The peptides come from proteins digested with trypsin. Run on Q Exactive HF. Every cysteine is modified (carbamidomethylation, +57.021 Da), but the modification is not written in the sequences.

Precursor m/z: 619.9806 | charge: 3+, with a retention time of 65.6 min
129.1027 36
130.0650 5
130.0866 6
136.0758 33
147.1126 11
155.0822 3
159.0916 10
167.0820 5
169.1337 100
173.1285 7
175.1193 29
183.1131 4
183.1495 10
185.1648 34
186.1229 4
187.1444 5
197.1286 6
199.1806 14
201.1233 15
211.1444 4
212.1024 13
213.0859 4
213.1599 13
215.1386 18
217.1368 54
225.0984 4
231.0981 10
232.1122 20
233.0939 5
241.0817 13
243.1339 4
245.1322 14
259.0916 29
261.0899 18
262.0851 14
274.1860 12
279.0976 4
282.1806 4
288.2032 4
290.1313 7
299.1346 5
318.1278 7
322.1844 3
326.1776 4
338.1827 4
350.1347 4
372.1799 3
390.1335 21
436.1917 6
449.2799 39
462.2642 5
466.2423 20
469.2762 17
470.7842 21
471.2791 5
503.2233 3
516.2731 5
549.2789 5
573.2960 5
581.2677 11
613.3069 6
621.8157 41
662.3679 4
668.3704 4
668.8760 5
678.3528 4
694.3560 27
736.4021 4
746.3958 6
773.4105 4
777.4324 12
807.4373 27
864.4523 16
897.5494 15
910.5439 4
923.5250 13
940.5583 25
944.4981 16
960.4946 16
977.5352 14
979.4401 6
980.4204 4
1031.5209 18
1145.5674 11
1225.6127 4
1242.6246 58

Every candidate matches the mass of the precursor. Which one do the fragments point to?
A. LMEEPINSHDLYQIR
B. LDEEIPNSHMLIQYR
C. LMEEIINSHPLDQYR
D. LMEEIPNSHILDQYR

LMEEIPNSHILDQYR (D).

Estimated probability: 90%
Assignments: 136.0758 [Imm-Y], 175.1193 [y1], 217.1368 [a2], 245.1322 [b2], 299.1346 [internal-PNS], 338.1827 [y2], 372.1799 [internal-EEI], 390.1335 [internal-MEE], 436.1917 [internal-PNSH], 466.2423 [y3], 503.2233 [b4], 516.2731 [y8²⁺], 549.2789 [internal-PNSHI], 573.2960 [y9²⁺], 581.2677 [y4], 613.3069 [y10-NH3²⁺], 621.8157 [y10²⁺], 662.3679 [internal-PNSHIL], 678.3528 [y11²⁺], 694.3560 [y5], 807.4373 [y6], 944.4981 [y7], 1031.5209 [y8], 1145.5674 [y9], 1225.6127 [y10-NH3], 1242.6246 [y10]